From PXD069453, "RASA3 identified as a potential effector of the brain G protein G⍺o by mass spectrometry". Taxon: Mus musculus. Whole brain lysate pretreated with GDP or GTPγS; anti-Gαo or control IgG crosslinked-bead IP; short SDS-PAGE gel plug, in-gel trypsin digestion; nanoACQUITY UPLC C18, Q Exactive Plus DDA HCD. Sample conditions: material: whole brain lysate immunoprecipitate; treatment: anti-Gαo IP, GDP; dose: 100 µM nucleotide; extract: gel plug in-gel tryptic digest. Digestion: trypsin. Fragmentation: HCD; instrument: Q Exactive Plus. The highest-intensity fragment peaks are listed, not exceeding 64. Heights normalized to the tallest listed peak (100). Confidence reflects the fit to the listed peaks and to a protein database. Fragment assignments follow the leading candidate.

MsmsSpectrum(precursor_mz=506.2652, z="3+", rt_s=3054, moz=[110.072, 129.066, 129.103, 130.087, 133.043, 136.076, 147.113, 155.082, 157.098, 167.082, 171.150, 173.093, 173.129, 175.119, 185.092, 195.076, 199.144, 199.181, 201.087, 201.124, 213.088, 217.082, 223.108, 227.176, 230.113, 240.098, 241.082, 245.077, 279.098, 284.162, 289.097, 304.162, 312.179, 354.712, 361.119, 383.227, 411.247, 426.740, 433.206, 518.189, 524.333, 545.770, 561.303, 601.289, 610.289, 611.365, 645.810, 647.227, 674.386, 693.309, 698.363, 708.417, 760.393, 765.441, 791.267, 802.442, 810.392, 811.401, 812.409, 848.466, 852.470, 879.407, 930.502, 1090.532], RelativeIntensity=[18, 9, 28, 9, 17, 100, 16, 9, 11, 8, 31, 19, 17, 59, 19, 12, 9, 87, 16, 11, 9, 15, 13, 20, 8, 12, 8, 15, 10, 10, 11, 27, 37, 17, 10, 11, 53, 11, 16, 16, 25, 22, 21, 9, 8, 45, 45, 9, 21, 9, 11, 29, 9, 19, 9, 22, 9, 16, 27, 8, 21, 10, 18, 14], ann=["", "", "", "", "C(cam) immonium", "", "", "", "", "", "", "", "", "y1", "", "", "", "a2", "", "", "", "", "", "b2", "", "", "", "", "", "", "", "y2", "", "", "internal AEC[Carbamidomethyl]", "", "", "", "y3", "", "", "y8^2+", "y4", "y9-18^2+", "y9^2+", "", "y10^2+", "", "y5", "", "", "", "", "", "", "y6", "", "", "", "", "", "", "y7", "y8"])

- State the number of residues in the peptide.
  Residue count: 12.

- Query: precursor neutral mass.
  Computed: 1515.774 Da. Method: (m/z − 1.00728) × 3.

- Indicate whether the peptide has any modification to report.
  Yes, modified as follows: carbamidomethylation on C5.

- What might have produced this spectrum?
  LIAEC[Carbamidomethyl]QQLKEER
Confidence: near certain, 99%
Other contenders: none

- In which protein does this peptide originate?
  Serine/threonine-protein kinase SIK3 (Sik3, Q6P4S6), residues 329 to 340.

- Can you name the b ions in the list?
  b2.

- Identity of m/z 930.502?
  m/z 930.502 represents y7, namely the last 7 residues (QQLKEER), charge 1+.